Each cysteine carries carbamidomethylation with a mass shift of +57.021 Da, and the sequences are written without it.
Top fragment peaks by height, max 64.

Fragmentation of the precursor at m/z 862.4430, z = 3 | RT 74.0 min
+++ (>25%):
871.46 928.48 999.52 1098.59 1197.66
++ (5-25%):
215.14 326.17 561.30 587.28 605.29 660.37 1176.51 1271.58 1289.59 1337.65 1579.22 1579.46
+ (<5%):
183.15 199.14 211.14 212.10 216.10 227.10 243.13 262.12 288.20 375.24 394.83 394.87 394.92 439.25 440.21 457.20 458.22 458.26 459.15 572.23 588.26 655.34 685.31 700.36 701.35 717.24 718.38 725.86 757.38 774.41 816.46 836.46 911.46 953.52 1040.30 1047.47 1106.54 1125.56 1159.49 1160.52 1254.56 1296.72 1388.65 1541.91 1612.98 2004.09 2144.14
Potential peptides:
  EITNFIDDGGNLVVVAGPNVGESIR (near certain, 99%)
PTMs: none | Chemical formula: C112H181N31O39 | Calculated monoisotopic mass: 2584.3133 Da | Precursor error: -2.4 ppm | Matched intensity: 82% | Bonds covered: 16 of 24 | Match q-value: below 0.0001 | Protein's organism: Schistosoma mansoni
Peak annotations:
  199.14 int VV
  212.10 int PN
  215.14 a2
  216.10 int TN
  243.13 b2
  262.12 int NF
  288.20 y2
  326.17 b3-H2O
  375.24 y3
  440.21 b4-H2O
  458.22 b4
  561.30 y5
  587.28 b5-H2O
  588.26 b5-NH3
  605.29 b5
  660.37 y6
  700.36 b6-H2O
  701.35 b6-NH3
  718.38 b6
  757.38 y7-NH3
  774.41 y7
  871.46 y8
  911.46 y9-NH3
  928.48 y9
  999.52 y10
  1098.59 y11
  1159.49 b11-NH3
  1176.51 b11
  1197.66 y12
  1271.58 b12-H2O
  1289.59 b12
  1296.72 y13
  1388.65 b13

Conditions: The sample was obtained from Schistosoma mansoni. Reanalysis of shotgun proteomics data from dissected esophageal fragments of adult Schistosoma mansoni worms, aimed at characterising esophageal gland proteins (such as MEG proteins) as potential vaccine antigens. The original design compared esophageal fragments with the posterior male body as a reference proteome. Sample conditions: material: esophageal fragment of adult worm; time: adult, 45 days after mouse infection. The proteins were cleaved with trypsin. The experiment used Q Exactive HF as its mass spectrometer.